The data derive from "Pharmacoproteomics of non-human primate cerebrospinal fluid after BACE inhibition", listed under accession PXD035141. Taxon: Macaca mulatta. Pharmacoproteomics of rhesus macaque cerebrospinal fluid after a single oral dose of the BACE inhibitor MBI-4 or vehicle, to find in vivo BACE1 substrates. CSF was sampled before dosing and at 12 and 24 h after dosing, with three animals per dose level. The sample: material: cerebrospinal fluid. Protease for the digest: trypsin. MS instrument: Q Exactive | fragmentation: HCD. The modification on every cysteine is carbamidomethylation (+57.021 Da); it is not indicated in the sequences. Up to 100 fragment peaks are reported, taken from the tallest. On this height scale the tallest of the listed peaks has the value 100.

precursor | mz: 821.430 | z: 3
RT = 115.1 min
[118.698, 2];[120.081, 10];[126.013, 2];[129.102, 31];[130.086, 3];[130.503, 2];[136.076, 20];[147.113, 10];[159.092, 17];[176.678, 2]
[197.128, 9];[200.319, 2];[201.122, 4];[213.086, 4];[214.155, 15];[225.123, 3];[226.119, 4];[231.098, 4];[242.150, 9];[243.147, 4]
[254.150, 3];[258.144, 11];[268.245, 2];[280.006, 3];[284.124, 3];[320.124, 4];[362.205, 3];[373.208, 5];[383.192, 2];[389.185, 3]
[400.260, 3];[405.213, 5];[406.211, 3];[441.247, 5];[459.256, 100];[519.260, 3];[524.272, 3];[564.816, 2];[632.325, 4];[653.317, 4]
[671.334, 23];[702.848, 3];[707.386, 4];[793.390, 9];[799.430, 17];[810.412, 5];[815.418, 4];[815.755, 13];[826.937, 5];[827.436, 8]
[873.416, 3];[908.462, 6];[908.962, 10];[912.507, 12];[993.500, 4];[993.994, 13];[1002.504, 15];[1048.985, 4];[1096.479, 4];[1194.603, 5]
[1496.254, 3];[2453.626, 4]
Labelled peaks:
* 147.113 = y1 +K
* 362.205 = y3 +SQ
* 459.256 = y4 +P
* 671.334 = y6 +PD
* 799.430 = y7 +K
* 912.507 = y8 +L
* 826.937 = y15 2+
* 908.462 = y16 2+ +Y
* 242.150 = b2 +QL
* 405.213 = b3 +Y
* 519.260 = b4 +N
* 810.412 = b6 +KY
* 632.325 = b11 2+
* 1002.504 = b17 2+
* 129.102 = y1-H2O
* 130.086 = y1-NH3
* 258.144 = y2-NH3
* 441.247 = y4-H2O
* 653.317 = y6-H2O
* 225.123 = b2-NH3
* 793.390 = b6-NH3
* 993.500 = b17-H2O 2+
* 993.994 = b17-NH3 2+
* 214.155 = a2
* 815.418 = p-H2O 3+
* 815.755 = p-NH3 3+
* 213.086 = internal-PD
* 243.147 = internal-NK
* 284.124 = internal-PDA
* 383.192 = internal-PDAV
* 406.211 = internal-YNK
* 136.076 = Y immonium
* 159.092 = W immonium
* 827.436 = y15 2+ 13C
* 908.962 = y16 2+ 13C
Suggested sequence: QLYNKYPDAVATWLKPDPSQK
Certainty: confident, 99%
Mods: none
Elemental formula: C114H172N28O33
Monoisotopic mass: 2461.2642 Da
Matched intensity: 80%
Protein match: Osteopontin isoform a (SPP1, F7F5M6)
Residues: 31-51
Taxon: Macaca mulatta
Observed mass: 2461.268 Da
Order taken from the database: Q1-L2, P7-A11, T12-W13, P16-D17, S19-Q20